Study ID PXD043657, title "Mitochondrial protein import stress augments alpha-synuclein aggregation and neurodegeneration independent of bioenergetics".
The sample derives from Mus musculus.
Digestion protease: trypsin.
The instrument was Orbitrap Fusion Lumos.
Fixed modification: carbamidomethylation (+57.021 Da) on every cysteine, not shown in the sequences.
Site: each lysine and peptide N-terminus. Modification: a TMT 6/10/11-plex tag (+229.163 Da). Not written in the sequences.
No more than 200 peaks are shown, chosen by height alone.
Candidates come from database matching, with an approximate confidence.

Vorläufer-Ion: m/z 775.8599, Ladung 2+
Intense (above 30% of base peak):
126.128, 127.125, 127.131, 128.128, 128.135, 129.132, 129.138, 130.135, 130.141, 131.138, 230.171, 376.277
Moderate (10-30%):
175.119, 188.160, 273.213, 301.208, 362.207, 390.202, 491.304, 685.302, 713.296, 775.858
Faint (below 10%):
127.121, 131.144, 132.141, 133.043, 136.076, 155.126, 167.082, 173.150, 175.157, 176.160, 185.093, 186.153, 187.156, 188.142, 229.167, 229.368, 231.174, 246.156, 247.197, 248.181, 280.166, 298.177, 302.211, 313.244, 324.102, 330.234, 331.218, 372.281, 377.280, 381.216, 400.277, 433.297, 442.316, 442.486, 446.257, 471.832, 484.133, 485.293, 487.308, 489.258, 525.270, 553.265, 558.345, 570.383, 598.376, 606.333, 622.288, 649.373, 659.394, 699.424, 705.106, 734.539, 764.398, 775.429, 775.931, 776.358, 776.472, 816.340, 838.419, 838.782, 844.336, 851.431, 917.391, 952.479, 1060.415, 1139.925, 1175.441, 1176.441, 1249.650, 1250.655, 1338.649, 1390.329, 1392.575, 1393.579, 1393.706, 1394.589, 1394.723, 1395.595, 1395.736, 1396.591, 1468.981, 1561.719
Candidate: CYCMTDDK (0.99)
Mods: only the fixed ones; Calculated mass: 1549.6981 Da; From protein: Ankyrin-1 (Ank1, Q02357); Residues: 1254-1261; Taxon: Mus musculus; Precursor neutral mass: 1549.705 Da
Ions assigned: 126.13: reporter ion, 127.12: reporter ion, 127.13: reporter ion, 127.13: reporter ion, 128.13: reporter ion, 128.14: reporter ion, 129.13: reporter ion, 129.14: reporter ion, 130.14: reporter ion, 130.14: reporter ion, 131.14: reporter ion, 131.14: reporter ion, 132.14: reporter ion M+1, 133.04: immonium C(cam), 136.08: immonium Y, 230.17: tag ion, 231.17: tag ion M+1, 362.21: a1, 376.28: y1, 377.28: y1 M+1, 390.20: b1, 491.30: y2, 525.27: a2, 553.27: b2, 606.33: y3, 685.30: a3, 713.30: b3, 775.86: precursor++, 776.36: precursor++ M+1, 816.34: a4, 838.42: y5, 844.34: b4, 1060.42: b6, 1175.44: b7, 1176.44: b7 M+1